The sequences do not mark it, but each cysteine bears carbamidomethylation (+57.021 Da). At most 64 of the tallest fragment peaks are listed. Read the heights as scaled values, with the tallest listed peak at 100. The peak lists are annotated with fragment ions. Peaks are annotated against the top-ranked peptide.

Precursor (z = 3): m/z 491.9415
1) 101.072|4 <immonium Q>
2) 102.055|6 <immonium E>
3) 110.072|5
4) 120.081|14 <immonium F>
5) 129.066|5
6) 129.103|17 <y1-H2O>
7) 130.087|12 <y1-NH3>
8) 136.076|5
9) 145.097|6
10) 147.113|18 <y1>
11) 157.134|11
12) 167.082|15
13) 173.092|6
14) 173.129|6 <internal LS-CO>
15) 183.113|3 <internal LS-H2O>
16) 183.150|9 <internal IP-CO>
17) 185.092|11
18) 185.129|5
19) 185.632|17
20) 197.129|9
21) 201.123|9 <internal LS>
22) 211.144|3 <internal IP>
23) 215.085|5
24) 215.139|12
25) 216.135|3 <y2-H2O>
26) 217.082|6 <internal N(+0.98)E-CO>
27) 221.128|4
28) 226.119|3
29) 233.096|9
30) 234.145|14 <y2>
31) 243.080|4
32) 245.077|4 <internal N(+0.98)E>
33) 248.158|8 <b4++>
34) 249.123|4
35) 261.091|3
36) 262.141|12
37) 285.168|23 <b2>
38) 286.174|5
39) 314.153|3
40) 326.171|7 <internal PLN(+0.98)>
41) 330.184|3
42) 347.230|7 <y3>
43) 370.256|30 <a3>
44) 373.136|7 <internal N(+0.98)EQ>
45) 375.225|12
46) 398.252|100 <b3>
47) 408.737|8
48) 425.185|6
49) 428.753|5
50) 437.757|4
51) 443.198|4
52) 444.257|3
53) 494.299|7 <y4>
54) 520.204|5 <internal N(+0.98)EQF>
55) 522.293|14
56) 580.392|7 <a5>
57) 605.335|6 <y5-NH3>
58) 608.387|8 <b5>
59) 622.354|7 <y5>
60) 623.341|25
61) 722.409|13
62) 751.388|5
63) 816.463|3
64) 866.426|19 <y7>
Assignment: RQIPLN(+0.98)EQFLSK
Match confidence: moderate, 75%
Not ruled out: RQIPLNEQ(+0.98)FLSK (very low, 25%)
Protein match: Aldehyde oxidase (AOX1, Q06278)
Position in protein: 388-399

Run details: Species sampled: Homo sapiens. The sample was digested using trypsin. These are HCD spectra.